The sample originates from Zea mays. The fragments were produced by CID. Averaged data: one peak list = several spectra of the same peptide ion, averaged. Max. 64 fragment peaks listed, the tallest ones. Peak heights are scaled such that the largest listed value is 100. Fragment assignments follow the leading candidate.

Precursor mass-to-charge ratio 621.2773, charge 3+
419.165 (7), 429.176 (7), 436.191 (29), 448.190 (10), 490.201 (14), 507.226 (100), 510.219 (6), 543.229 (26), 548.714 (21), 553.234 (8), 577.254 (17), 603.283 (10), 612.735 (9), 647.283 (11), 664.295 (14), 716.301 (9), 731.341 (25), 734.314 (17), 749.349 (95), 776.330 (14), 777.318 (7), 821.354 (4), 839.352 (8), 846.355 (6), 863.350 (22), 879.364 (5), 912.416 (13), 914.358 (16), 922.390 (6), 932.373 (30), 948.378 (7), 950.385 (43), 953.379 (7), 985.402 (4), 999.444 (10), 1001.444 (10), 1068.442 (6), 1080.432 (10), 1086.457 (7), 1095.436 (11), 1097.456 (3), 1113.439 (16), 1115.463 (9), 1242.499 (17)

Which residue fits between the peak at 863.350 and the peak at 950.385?
gap=87.035; residue=serine (S); residue mass=87.032

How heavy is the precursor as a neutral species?
The neutral mass is 1860.810 Da, from (m/z − 1.00728) × 3.

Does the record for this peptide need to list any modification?
Yes - carbamidomethylation on C13.

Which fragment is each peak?
436.191 = y3 +C[Carbamidomethyl]TR | 507.226 = y4 +A | 749.349 = y6 +EL | 912.416 = y7 +Y | 999.444 = y8 +S | 776.330 = y13^2 | 448.190 = b3 +FYH | 647.283 = b5 +QA | 734.314 = b6 +S | 863.350 = b7 +E | 950.385 = b8 +S | 1113.439 = b9 +Y | 1242.499 = b10 +E | 419.165 = y3-NH3 | 490.201 = y4-NH3 | 603.283 = y5-NH3 | 731.341 = y6-H2O | 716.301 = b6-H2O | 932.373 = b8-H2O | 1095.436 = b9-H2O | 548.714 = b9-NH3^2 | 612.735 = b10-H2O^2 | 922.390 = a8 | 429.176 = int. YHQ

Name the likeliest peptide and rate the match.
FYHQASESYELAC[Carbamidomethyl]TR (99%)